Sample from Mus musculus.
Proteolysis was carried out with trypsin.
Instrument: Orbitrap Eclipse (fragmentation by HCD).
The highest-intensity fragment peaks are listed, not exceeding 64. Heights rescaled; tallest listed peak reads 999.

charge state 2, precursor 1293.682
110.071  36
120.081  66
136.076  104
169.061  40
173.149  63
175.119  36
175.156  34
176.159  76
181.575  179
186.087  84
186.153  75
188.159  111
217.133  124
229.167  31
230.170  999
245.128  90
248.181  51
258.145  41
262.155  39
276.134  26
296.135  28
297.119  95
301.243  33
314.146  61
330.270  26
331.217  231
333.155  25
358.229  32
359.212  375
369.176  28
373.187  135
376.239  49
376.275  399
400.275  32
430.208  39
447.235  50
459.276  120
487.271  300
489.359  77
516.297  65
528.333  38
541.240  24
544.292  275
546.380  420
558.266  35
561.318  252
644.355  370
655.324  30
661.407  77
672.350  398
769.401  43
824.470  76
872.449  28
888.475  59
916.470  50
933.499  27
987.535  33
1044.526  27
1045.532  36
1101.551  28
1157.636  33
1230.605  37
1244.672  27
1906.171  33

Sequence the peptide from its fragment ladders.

A neutral mass of 2585.349 Da follows from the precursor at m/z 1293.682 with charge 2+.

y ladder as read from the C-terminus, with water plus a proton (19.018) as the base:
y1 376.275: +357.257 = K(+229.16)
y2 489.359: +113.084 = L/I
y3 546.380: +57.021 = G
y4 661.407: +115.027 = tentatively D
y5 824.470: +163.063 = Y
y6 987.535: +163.065 = Y
y8 1157.636: +170.101 = perhaps A + V, or G + L/I (order unknown)
y9 1244.672: +87.036 = S
Last y -> MH+ (whole peptide): 1341.68 = an unresolved gap

Here is the b series, read from the N-terminus and starting from a proton (1.007):
b1 359.212: +358.205 = E with the terminal +229.16
b2 487.271: +128.059 = Q
b3 544.292: +57.021 = G
b4 672.350: +128.058 = Q
b5 769.401: +97.051 = P
b6 916.470: +147.069 = F
b7 1044.526: +128.056 = Q
b8 1101.551: +57.025 = G

Across the two ladders, b 1101.551 to the complement of y 1244.672: 241.14 = perhaps L/I + Q (order unknown)

Result: [+229.1629]-EQGQPFQG{241.14}S{170.101}YY{115.027}GLK[+229.1629], incomplete where a mass is shown. Any L could be I.

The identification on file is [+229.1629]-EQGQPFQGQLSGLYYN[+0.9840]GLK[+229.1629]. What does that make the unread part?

- QL: calculated 241.143, observed 241.14
- GL: calculated 170.106, observed 170.101
- N[+0.9840]: calculated 115.027, observed 115.027
Calculated mass 2585.353 Da; observed 2585.349 Da.

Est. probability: 0.99
Interpreted peaks: 120.081 (imm(F)), 136.076 (imm(Y)), 186.087 (internal-QG), 217.133 (internal-PF-CO), 230.170 (whole tag), 245.128 (internal-PF), 258.145 (internal-LSG), 276.134 (internal-FQ), 314.146 (internal-QGQ), 331.217 (a1), 333.155 (internal-FQG), 359.212 (b1), 373.187 (internal-QPF), 376.275 (y1), 430.208 (internal-GQPF), 459.276 (a2), 487.271 (b2), 489.359 (y2), 516.297 (a3), 544.292 (b3), 546.380 (y3), 558.266 (internal-PFQGQ), 644.355 (a4), 655.324 (b4-NH3), 661.407 (y4), 672.350 (b4), 769.401 (b5), 824.470 (y5), 888.475 (a6), 916.470 (b6), 987.535 (y6), 1044.526 (b7), 1101.551 (b8), 1157.636 (y8), 1244.672 (y9)